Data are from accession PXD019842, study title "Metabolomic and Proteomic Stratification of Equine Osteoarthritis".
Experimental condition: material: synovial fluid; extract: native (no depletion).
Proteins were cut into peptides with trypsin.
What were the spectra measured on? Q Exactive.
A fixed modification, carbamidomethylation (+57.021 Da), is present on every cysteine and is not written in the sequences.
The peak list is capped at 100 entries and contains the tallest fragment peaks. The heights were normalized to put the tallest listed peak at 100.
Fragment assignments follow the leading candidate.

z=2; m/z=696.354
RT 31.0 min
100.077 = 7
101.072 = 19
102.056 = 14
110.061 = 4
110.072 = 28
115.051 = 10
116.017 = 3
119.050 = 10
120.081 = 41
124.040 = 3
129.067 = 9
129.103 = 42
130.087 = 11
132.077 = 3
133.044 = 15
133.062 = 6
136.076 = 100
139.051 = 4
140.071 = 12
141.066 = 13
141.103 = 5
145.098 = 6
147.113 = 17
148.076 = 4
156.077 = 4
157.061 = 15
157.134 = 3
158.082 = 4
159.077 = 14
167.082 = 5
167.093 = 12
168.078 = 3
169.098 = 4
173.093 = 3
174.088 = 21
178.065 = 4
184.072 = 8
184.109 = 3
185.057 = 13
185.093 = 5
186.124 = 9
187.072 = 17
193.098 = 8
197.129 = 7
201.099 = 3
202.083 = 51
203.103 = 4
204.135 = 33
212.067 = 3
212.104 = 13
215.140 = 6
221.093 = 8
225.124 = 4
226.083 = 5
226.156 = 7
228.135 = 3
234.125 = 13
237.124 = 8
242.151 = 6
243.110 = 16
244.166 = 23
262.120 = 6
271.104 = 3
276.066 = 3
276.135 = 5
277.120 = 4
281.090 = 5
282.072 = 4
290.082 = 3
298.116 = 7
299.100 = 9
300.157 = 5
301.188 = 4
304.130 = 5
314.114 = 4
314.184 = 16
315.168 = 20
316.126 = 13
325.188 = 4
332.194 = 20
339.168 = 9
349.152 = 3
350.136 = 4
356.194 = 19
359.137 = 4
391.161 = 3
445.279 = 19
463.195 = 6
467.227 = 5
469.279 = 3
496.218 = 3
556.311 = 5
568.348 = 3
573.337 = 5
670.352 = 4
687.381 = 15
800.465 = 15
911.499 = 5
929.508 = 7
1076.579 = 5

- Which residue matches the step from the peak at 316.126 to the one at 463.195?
  A residue mass of 147.068, that of phenylalanine (F), matches the observed gap of 147.069.

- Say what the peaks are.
  imm(Q) 101.072, imm(F) 120.081, y1-H2O 129.103, y1-NH3 130.087, y1 147.113, a2 174.088, b2-H2O 184.072, b2-NH3 185.057, y2-H2O 186.124, b2 202.083, y2 204.135, b3-H2O 298.116, b3-NH3 299.100, y3-H2O 314.184, y3-NH3 315.168, b3 316.126, y3 332.194, int(SNF) 349.152, int(LNQ) 356.194, int(NFQ(deam)) 391.161, y4 445.279, b4 463.195, int(LNQL) 469.279, y5-NH3 556.311, y5 573.337, y6-NH3 670.352, y6 687.381, y7 800.465, y8 929.508, y9 1076.579

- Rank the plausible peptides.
  NSNFQ(deam)LNQLQGK
Reliability: 0.99

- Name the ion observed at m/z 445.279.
  The peak at m/z 445.279 comes from y4, that is, the last 4 residues (LQGK), charge 1+.

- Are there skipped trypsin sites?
  No missed cleavages.

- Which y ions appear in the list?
  y1, y2, y3, y4, y5, y6, y7, y8 and y9.